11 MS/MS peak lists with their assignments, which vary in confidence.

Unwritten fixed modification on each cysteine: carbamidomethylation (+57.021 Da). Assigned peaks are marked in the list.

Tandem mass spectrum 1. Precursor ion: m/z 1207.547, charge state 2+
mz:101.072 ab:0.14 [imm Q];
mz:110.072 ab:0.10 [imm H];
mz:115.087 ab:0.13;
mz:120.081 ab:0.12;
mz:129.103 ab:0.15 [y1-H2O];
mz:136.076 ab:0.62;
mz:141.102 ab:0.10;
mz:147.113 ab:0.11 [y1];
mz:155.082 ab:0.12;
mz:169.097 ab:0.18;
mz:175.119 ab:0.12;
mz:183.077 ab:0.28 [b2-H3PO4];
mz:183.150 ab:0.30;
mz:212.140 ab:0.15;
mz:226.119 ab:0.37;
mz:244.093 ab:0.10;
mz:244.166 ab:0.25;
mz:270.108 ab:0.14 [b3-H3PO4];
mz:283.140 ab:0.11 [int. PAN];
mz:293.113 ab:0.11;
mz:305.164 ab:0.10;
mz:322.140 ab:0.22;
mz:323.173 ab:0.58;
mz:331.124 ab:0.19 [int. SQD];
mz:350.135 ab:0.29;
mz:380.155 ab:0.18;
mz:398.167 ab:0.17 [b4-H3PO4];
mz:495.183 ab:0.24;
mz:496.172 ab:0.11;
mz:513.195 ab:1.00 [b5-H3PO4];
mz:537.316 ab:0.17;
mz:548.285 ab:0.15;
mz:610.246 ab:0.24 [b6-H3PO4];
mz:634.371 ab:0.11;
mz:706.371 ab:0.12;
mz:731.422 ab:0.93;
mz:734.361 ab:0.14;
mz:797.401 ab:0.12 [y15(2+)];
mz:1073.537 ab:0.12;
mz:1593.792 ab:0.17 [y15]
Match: (+42.01)-S(+79.97)ASQDPIPANGGSIEENLDHLK - 0.80; (+42.01)-SAS(+79.97)QDPIPANGGSIEENLDHLK - 0.10
Measured neutral mass: 2413.079 Da

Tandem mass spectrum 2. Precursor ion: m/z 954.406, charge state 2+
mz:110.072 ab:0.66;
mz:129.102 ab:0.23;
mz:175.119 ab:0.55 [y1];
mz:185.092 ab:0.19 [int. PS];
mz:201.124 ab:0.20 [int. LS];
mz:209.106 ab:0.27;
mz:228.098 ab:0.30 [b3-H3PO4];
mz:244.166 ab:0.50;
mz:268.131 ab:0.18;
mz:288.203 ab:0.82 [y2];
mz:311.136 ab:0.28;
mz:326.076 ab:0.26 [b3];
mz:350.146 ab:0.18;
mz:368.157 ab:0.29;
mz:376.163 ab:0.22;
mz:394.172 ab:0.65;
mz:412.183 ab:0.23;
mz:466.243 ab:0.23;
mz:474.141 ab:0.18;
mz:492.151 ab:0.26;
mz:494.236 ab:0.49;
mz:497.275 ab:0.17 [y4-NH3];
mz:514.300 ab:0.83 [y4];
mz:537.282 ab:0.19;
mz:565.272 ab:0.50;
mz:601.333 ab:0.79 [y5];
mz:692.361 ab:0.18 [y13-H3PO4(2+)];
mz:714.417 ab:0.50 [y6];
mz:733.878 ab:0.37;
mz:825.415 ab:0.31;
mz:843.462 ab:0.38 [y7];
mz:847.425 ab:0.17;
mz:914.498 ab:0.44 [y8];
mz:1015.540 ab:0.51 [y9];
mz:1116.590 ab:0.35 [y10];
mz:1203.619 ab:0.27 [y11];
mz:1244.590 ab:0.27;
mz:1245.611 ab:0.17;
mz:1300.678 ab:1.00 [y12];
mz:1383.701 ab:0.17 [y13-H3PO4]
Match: S(+79.97)GTTT(+79.97)PSTTAELSPEIR - 0.45; SGT(+79.97)TT(+79.97)PSTTAELSPEIR - 0.45; SGTT(+79.97)T(+79.97)PSTTAELSPEIR - 0.05
Measured neutral mass: 1906.797 Da

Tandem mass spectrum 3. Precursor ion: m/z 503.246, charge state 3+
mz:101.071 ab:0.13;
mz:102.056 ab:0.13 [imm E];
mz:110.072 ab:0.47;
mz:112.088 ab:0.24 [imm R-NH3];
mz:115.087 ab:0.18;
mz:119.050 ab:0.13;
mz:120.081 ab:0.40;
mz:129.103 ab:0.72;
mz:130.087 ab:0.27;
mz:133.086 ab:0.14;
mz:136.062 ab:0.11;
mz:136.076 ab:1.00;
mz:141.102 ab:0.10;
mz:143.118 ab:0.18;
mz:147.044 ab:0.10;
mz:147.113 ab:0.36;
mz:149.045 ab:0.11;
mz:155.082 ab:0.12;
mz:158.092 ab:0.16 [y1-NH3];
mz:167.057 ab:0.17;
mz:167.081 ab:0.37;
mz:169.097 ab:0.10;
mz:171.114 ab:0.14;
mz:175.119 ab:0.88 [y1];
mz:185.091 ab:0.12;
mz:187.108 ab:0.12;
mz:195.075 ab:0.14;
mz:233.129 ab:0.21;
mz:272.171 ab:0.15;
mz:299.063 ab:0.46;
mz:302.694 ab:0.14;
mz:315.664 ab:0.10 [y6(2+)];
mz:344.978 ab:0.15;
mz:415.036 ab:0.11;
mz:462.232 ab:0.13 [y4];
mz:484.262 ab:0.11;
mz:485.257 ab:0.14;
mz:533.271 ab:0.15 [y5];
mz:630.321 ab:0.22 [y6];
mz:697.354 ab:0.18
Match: KRSIEPS(+79.97)PATEGR - 0.75; KRS(+79.97)IEPSPATEGR - 0.15
Measured neutral mass: 1506.716 Da

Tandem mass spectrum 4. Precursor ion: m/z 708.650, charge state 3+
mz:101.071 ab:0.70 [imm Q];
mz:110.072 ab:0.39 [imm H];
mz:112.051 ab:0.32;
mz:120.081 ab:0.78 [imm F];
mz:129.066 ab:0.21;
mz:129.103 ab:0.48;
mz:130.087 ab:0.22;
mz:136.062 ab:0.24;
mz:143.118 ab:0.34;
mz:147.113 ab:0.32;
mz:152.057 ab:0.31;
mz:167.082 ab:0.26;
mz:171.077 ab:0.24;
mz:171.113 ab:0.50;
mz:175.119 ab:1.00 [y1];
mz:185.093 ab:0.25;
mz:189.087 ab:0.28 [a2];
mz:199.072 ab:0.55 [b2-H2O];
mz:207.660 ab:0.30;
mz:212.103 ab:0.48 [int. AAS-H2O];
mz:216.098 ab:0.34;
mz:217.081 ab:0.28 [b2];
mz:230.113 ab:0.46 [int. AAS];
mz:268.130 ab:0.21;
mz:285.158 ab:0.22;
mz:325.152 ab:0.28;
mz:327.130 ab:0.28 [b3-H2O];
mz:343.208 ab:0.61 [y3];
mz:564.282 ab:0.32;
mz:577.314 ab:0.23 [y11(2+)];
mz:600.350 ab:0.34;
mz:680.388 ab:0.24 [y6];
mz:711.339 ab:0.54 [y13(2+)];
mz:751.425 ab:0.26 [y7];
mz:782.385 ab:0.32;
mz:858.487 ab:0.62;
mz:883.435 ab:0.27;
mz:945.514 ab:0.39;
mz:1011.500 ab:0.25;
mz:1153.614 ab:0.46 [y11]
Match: DTQSSSPTS(+79.97)PSFAASHLPAR - 0.35; DTQSSS(+79.97)PTSPSFAASHLPAR - 0.30; DTQSS(+79.97)SPTSPSFAASHLPAR - 0.10; DTQS(+79.97)SSPTSPSFAASHLPAR - 0.10
Measured neutral mass: 2122.928 Da

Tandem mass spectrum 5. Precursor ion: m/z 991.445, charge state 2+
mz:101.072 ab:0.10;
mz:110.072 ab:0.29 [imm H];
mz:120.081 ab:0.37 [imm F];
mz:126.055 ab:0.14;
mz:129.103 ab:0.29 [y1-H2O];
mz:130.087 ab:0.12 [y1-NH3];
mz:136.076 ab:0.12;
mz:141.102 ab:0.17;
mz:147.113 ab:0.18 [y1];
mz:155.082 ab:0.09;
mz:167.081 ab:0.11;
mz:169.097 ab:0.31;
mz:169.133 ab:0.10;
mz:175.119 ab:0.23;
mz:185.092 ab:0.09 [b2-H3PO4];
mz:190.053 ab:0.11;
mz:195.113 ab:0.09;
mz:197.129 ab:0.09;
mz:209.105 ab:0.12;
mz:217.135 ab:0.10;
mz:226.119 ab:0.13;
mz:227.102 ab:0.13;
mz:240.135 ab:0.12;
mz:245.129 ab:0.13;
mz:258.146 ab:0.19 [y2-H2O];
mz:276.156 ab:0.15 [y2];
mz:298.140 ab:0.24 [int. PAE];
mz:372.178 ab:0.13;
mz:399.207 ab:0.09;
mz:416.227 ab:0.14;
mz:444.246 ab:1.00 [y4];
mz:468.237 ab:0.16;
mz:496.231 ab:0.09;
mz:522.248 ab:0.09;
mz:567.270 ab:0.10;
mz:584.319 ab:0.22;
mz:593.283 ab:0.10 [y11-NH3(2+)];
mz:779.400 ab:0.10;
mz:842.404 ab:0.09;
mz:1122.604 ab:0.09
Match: T(+79.97)TFAHAAEDGMLNVPAEK - 0.45; TT(+79.97)FAHAAEDGMLNVPAEK - 0.15
Measured neutral mass: 1980.875 Da

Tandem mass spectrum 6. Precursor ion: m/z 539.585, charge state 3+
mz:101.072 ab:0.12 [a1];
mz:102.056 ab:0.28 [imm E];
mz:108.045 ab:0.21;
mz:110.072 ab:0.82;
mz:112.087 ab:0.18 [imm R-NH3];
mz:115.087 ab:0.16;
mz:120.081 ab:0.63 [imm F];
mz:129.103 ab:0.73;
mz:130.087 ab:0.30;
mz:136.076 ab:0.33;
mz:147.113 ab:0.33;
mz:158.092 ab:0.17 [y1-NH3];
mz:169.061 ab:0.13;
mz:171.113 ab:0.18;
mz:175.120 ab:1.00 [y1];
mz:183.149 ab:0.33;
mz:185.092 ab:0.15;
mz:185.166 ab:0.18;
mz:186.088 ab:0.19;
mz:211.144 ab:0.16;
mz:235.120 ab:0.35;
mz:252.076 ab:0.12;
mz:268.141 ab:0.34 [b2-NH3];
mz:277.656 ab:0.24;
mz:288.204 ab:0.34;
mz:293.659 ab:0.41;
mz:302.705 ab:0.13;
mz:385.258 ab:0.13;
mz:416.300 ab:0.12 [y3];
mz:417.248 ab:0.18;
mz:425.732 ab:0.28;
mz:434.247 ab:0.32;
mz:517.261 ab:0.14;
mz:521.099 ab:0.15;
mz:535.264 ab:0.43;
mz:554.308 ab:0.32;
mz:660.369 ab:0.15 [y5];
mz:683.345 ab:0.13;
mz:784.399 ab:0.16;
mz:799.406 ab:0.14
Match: QRQS(+79.97)FTEEDLKR - 0.50; QRQSFT(+79.97)EEDLKR - 0.40
Measured neutral mass: 1615.733 Da

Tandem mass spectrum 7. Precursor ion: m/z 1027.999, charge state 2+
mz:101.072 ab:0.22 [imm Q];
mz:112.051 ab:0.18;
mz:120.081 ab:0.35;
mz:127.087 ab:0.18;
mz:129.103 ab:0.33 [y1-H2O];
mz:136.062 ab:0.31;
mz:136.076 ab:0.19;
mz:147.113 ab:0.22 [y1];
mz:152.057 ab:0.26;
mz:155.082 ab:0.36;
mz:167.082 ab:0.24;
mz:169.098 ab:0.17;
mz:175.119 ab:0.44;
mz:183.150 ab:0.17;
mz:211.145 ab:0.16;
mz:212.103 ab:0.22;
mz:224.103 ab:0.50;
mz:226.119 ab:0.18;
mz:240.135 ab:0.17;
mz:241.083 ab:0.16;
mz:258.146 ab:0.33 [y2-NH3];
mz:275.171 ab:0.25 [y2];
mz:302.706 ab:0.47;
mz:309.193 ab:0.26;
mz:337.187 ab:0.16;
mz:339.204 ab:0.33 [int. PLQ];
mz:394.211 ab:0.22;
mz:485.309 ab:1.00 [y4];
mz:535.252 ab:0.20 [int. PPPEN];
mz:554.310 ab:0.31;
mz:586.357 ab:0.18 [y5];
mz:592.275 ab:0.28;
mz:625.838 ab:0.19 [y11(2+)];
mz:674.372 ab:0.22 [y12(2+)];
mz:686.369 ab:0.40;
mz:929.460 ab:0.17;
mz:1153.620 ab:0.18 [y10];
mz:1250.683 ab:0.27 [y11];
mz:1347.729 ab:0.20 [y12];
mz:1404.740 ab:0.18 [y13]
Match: DTS(+79.97)PGLGPPPENNLTPLQK - 0.80; DT(+79.97)SPGLGPPPENNLTPLQK - 0.10
Measured neutral mass: 2053.983 Da

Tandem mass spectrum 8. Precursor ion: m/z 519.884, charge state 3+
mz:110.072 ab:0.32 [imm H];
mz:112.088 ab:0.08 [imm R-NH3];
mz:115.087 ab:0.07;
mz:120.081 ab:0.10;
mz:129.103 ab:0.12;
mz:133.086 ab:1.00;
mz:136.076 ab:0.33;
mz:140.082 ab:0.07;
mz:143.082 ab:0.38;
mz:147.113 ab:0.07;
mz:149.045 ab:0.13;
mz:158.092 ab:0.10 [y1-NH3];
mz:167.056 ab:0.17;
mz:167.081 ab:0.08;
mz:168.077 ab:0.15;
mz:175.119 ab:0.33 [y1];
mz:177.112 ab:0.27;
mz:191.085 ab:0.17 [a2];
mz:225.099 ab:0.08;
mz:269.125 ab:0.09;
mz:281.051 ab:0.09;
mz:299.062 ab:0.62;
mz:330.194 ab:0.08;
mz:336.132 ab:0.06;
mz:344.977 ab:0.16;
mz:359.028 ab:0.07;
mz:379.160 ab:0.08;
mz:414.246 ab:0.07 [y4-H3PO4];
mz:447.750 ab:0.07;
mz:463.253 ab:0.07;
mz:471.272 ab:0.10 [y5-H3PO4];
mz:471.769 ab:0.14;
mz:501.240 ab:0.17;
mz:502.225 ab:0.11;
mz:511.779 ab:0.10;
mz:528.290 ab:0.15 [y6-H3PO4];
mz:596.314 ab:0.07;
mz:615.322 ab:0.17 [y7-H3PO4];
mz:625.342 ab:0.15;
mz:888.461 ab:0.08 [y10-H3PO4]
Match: SMSEHSSVSGGGLS(+79.97)R - 0.90
Formula: C57H97N20O27PS | Monoisotopic mass: 1556.6290 Da | Measured neutral mass: 1556.630 Da

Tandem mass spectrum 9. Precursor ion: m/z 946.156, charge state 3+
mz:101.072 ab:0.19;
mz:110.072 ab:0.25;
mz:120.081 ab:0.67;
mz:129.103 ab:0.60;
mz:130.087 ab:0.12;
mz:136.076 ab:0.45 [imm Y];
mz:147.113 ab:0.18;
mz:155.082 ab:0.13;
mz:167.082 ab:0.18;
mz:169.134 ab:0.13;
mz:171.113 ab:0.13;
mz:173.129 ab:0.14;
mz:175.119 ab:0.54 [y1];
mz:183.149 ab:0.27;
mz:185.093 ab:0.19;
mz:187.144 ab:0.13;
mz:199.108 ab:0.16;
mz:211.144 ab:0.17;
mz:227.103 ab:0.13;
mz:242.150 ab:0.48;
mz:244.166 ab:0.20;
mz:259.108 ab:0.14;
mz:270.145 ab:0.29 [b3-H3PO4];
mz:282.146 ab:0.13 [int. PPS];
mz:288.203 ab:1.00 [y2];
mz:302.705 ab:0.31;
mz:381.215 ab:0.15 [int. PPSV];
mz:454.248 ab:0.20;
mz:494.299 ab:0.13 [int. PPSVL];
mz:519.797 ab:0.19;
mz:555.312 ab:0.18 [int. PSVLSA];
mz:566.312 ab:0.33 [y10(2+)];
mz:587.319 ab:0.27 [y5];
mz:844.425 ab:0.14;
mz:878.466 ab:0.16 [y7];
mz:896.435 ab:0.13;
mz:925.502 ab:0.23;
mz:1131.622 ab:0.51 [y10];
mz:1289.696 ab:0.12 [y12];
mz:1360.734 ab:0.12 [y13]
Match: S(+79.97)SIPPSVLSATTAIAAGTPGVYKPSDLR - 0.25; SS(+79.97)IPPSVLSATTAIAAGTPGVYKPSDLR - 0.20; SSIPPS(+79.97)VLSATTAIAAGTPGVYKPSDLR - 0.15; SSIPPSVLS(+79.97)ATTAIAAGTPGVYKPSDLR - 0.15
Measured neutral mass: 2835.446 Da

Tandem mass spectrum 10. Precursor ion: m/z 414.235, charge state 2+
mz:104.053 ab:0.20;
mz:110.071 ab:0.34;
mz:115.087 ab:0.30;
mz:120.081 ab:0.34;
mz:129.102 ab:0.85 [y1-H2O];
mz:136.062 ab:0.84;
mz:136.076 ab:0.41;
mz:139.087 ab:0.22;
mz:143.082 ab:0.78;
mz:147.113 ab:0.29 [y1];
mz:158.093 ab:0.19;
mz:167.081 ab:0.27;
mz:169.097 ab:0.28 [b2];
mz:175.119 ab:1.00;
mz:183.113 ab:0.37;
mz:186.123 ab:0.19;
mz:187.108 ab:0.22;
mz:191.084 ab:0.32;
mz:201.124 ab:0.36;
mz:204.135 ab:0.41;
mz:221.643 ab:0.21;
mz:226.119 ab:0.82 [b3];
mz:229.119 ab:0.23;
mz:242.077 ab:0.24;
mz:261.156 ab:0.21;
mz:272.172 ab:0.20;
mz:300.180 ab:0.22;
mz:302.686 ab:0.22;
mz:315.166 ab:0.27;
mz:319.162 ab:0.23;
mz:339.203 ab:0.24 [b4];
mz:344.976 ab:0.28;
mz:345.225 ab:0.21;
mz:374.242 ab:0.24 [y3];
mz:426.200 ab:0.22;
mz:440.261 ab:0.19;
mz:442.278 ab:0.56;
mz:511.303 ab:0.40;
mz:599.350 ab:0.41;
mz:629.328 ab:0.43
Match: APGIDNLK - 0.65; IDPQLNK - 0.05
Measured neutral mass: 826.455 Da

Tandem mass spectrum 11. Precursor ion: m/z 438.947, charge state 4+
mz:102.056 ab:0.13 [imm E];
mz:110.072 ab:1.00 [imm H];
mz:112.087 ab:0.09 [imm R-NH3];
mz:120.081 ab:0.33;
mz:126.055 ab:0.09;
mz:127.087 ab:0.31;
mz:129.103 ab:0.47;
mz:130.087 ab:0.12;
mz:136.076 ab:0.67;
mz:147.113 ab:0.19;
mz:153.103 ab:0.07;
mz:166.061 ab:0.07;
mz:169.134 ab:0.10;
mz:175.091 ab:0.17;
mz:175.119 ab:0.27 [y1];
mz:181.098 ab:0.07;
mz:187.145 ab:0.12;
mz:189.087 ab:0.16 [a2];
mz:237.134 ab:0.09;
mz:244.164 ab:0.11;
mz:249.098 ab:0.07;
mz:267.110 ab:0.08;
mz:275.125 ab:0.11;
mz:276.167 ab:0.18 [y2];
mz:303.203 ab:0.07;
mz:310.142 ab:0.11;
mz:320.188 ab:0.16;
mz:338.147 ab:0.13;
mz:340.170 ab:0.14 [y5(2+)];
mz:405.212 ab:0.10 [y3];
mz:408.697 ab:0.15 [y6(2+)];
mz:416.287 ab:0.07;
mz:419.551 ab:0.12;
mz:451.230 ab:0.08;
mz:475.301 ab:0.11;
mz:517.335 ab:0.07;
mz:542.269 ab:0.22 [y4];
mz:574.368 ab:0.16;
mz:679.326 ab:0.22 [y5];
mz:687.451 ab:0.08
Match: SET(+79.97)PETIVHHHETR - 0.60; S(+79.97)ETPETIVHHHETR - 0.20; SETPET(+79.97)IVHHHETR - 0.05
Measured neutral mass: 1751.759 Da

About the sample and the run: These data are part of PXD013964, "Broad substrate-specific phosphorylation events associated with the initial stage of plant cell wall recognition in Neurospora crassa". Sample organism: Neurospora crassa. enzyme=trypsin. The instrument in this experiment was Q Exactive.